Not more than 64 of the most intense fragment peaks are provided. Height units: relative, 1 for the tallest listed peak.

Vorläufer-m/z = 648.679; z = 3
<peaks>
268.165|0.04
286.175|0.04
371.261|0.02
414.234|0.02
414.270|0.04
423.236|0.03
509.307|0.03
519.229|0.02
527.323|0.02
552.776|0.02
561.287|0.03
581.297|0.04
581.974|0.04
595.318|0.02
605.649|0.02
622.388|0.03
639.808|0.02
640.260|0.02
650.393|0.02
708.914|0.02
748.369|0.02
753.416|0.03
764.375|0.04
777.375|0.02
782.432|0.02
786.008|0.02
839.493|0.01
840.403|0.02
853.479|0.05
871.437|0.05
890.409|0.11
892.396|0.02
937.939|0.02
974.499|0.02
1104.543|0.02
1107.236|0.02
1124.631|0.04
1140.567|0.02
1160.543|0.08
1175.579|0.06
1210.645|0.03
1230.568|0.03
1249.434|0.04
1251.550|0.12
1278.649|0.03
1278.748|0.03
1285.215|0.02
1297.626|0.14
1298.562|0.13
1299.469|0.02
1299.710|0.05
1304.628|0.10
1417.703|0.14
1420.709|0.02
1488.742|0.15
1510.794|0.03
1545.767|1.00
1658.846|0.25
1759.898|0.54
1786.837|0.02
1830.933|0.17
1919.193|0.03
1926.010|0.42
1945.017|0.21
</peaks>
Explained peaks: 268.165 -> b3-H2O | 286.175 -> b3 | 423.236 -> y3 | 509.307 -> b6-H2O | 527.323 -> b6 | 552.776 -> y9++ | 622.388 -> b7-H2O | 764.375 -> y14-H2O++ | 871.437 -> y16-H2O++ | 890.409 -> y8 | 1104.543 -> y9 | 1175.579 -> y10 | 1304.628 -> y11 | 1417.703 -> y12 | 1488.742 -> y13 | 1545.767 -> y14 | 1658.846 -> y15 | 1759.898 -> y16 | 1830.933 -> y17
First choice: LATLGALEAK[hydroxyisobutyryl]GTDGHTFR
Posterior probability: 0.90
Elemental formula: C85H138N24O28; Intensity explained: 58%; Cleavages seen: 11 of 17; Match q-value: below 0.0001; Organism: Mus musculus; Precursor neutral mass: 1943.015 Da

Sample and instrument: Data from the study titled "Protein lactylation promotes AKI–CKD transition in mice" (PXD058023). The sample was sourced from Mus musculus. Experimental condition: material: kidney. Proteolytic enzyme: trypsin. Instrument for these spectra: timsTOF Pro. Fragments with a clear isotope pattern were recalculated as singly charged ions.